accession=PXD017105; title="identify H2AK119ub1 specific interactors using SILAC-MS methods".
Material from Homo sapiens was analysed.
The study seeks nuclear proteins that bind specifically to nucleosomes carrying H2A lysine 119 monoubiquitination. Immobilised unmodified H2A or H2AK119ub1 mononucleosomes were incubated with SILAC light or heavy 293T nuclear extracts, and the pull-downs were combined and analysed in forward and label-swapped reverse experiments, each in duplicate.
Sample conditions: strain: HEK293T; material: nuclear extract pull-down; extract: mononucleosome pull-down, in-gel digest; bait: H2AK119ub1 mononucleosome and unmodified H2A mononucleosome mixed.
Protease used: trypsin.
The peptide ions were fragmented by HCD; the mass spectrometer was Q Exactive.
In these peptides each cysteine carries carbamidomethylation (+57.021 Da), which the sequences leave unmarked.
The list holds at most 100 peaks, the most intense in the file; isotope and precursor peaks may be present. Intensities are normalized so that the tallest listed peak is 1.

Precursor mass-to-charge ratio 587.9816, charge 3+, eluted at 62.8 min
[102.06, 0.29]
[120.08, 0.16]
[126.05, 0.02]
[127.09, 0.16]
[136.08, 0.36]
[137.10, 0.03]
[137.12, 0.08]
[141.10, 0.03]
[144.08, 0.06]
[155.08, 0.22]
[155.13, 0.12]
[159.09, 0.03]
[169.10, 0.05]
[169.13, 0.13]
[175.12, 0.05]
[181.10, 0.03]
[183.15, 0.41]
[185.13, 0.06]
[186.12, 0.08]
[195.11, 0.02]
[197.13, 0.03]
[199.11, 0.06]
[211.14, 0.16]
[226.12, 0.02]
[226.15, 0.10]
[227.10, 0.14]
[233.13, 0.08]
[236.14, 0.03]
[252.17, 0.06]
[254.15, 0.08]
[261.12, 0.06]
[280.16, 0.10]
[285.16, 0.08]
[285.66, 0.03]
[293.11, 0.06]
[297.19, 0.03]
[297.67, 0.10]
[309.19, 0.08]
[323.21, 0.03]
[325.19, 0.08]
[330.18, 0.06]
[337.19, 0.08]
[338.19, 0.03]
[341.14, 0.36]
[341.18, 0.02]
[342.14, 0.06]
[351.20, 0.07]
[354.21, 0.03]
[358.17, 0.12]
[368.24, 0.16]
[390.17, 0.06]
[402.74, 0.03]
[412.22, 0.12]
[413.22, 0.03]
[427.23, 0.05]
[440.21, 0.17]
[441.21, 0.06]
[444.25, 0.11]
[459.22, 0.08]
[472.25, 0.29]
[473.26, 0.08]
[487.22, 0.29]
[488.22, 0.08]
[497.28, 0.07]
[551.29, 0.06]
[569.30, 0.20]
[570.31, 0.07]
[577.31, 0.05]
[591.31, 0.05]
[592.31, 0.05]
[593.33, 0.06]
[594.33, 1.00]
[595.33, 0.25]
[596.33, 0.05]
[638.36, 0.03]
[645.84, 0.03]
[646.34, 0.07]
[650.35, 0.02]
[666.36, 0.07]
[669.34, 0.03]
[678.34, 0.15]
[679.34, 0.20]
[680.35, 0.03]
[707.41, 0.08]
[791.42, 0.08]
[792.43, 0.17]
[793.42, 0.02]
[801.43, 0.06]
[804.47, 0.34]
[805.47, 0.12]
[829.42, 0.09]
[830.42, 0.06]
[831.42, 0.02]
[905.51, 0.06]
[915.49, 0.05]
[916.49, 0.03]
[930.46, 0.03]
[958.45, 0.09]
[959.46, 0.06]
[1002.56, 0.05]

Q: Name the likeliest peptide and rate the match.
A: {"GPVFAPPYEPLPENVK(+8)": 0.99}

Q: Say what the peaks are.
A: y5 594.33 | internal PL-CO 183.15 | imm(Y) 136.08 | internal PEN 341.14 | y7 804.47 | b5 472.25 | imm(E) 102.06 | internal PPYE 487.22 | y5 isotope 595.33 | b2 155.08 | b6 569.30 | internal PENV 440.21 | y3 368.24 | a2 127.09 | imm(F) 120.08 | internal PL 211.14 | internal EP 227.10 | internal PV-CO 169.13 | internal PPY 358.17 | y7 isotope 805.47 | y1 155.13 | y5++ 297.67 | a3 226.15 | b8 829.42 | b9 958.45 | b5 isotope 473.26 | internal PY-CO 233.13 | b3 254.15 | y1-H2O 137.12 | internal PPYE isotope 488.22 | y6 707.41 | b6 isotope 570.31 | y3-NH3 351.20 | y4 497.28 | b7 666.36 | internal PEN isotope 342.14 | internal EP-CO 199.11 | internal PY 261.12 | internal PYE 390.17 | internal PENV isotope 441.21 | internal YE 293.11 | a8 801.43 | b8 isotope 830.42 | b9 isotope 959.46 | internal AP 169.10 | y5-NH3 577.31 | y8-H2O 915.49 | y5 2nd isotope 596.33 | internal AP-CO 141.10 | y6++ 354.21 | b3-H2O 236.14 | internal FAPP 413.22 | internal PV 197.13 | y7++ 402.74 | a7 638.36 | y8-H2O isotope 916.49 | y11++ 645.84 | internal PLPENV 650.35 | internal PP 195.11 | b8 2nd isotope 831.42

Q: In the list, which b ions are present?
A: b2, b3, b5, b6, b7, b8 and b9.

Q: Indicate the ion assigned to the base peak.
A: The signal at m/z 594.33 corresponds to y5, namely the last 5 residues (PENVK), charge 1+.